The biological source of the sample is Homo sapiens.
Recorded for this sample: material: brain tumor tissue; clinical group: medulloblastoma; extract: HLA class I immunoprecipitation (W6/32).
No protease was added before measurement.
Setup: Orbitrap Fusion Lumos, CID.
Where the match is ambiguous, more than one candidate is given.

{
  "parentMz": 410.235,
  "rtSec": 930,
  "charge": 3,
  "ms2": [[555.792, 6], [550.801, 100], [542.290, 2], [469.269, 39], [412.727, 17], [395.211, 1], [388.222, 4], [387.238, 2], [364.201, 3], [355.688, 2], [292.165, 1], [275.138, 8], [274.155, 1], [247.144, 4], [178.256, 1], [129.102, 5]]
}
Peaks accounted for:
* 364.201 = y6++
* 412.727 = y7++ +P
* 469.269 = y8++ +I
* 550.801 = y9++ +Y
* 292.165 = b2 +KY
* 355.688 = y6-NH3++
* 542.290 = y9-NH3++
* 274.155 = b2-H2O
* 275.138 = b2-NH3
* 387.238 = b3-H2O
* 388.222 = b3-NH3
Putative IDs:
  KYIPPGQRNR | probable
Theoretical neutral mass: 1227.6836 Da
Bonds covered: 4 of 9
Organism: Homo sapiens
Measured neutral mass: 1227.683 Da